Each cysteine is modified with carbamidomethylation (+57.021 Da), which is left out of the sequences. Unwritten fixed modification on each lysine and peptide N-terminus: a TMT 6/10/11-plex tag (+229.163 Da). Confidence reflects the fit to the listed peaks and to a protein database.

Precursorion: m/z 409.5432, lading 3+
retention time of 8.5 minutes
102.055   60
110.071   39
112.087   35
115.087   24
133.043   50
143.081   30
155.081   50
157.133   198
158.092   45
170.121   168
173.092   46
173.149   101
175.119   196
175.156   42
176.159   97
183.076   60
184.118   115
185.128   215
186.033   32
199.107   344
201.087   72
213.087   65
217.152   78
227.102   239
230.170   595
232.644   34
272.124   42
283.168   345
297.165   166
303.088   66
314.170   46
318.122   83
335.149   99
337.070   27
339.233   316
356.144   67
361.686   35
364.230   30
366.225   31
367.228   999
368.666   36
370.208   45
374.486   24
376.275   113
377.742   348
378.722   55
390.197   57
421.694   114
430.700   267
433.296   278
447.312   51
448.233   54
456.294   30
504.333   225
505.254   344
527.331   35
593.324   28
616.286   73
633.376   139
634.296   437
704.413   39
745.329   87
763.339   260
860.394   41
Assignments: b1+ (367.228), whole tag (230.170), y5+ (634.296), PE-CO internal (199.107), y4+ (505.254), a1+ (339.233), y7++ (430.700), y6+ (763.339), PE internal (227.102), y1+ (175.119), b3++ (297.165), b1++ (184.118), y7-H2O++ (421.694), y2+ (335.149), y6-H2O+ (745.329), y2-NH3+ (318.122), y5-H2O+ (616.286), PEE internal (356.144), E immonium (102.055), b5++ (390.197), y3+ (448.233), C(cam) immonium (133.043), y1-NH3+ (158.092), y7+ (860.394), H immonium (110.071), R-NH3 immonium (112.087), b4++ (361.686), b2++ (232.644), b3+ (593.324)
Peptide candidates:
1) HPEEGLCR [99%]
Molecular formula: C48[13C]4H84N15[15N]O16S
Bonds covered: 7 of 7
Organism: Oceanidesulfovibrio marinus
Neutral mass: 1225.608 Da
Order not fixed by the main ion series: none

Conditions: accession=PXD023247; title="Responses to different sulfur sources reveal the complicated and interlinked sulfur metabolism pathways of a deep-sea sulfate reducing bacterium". The sample was taken from Oceanidesulfovibrio marinus. Experimental condition: run type: fraction series; strain: CS1; material: cells. Proteins were cut into peptides with trypsin. Note that the data were acquired on Q Exactive Plus with HCD fragmentation.